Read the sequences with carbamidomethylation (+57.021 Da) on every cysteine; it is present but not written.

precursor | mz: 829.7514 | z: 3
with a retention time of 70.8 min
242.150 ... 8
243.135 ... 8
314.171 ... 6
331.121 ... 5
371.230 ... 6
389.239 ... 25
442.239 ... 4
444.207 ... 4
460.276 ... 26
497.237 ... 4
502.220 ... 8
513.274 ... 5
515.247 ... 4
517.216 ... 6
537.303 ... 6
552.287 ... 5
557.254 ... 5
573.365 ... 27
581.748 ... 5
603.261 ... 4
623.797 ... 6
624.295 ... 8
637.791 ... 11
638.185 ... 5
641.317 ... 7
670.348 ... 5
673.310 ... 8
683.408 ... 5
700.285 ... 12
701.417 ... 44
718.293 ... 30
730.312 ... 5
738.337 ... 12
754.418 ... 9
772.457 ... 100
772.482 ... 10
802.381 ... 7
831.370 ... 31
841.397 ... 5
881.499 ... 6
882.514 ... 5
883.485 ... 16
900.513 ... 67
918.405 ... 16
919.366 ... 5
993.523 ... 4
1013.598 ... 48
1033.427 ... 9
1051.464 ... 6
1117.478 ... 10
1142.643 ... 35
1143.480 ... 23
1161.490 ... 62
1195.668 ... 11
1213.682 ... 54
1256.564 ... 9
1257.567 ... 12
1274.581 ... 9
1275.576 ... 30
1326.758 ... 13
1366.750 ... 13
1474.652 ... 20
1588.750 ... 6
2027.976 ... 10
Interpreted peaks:
389.239,y3 +ELK
460.276,y4 +A
573.365,y5 +I
701.417,y6 +Q
772.457,y7 +A
900.513,y8 +Q
1013.598,y9 +L
1142.643,y10 +E
1213.682,y11 +A
1326.758,y12 +I
993.523,y18++
243.135,b2 +LE
502.220,b5 +GDS
603.261,b6 +T
718.293,b7 +D
831.370,b8 +L
918.405,b9 +S
1033.427,b10 +D
1161.490,b11 +Q
1274.581,b12 +I
1474.652,b14 +AE
2027.976,b19
371.230,y3-H2O
683.408,y6-H2O
882.514,y8-H2O
883.485,y8-NH3
1195.668,y11-H2O
700.285,b7-H2O
1143.480,b11-H2O
1256.564,b12-H2O
242.150,int(QI)
314.171,int(IAE)
444.207,int(LSDQ)
1257.567,b12-H2O isotope
Best hit: LEGDSTDLSDQIAELQAQIAELK [almost certain, 99%]
Elemental formula: C105H175N27O42 | Mass error: -2.6 ppm | Explained intensity: 77% | Backbone bonds with an ion: 17 of 22 | Source protein: Myosin-9 (MYH9, P35579) | Order not fixed by the main ion series: L1-E2, G3-S5, E21-K23

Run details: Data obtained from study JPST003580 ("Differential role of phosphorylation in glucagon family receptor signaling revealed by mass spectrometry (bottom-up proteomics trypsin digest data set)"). Source species: Homo sapiens. Sample conditions: strain: FreeStyle 293-F; material: cells; treatment: vehicle (DMSO); time: 10 min. Proteolytic enzyme: trypsin.